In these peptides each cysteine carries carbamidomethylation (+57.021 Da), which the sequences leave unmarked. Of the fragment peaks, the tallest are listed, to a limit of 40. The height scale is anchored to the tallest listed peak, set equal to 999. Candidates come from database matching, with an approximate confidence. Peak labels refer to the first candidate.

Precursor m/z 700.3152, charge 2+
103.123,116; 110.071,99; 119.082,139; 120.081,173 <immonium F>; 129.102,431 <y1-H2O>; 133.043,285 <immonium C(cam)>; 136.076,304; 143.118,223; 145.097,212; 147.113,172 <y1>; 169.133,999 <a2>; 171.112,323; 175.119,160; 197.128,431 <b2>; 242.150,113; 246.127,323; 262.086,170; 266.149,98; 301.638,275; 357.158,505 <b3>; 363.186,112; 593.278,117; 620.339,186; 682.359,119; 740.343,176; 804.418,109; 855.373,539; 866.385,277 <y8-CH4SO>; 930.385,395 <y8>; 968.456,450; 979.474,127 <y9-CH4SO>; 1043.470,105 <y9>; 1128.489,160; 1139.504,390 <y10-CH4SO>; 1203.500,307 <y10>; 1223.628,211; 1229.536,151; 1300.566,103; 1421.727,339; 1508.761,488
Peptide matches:
1. PVCIGSM(ox)DFTEK: 85%
Molecular formula: C59H94N14O21S2 | Theoretical neutral mass: 1398.6159 Da | Intensity explained: 44% | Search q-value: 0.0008 | Precursor neutral mass: 1398.616 Da

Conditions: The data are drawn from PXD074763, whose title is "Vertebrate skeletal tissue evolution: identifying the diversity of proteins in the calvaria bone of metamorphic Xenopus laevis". Taxon: Xenopus laevis. Recorded for this sample: material: calvaria bone (frontoparietal); time: stage NF60 (metamorphic tadpole). Protease: trypsin. Which instrument? Q Exactive HF-X. Note that fragments of known charge are reported as if singly charged.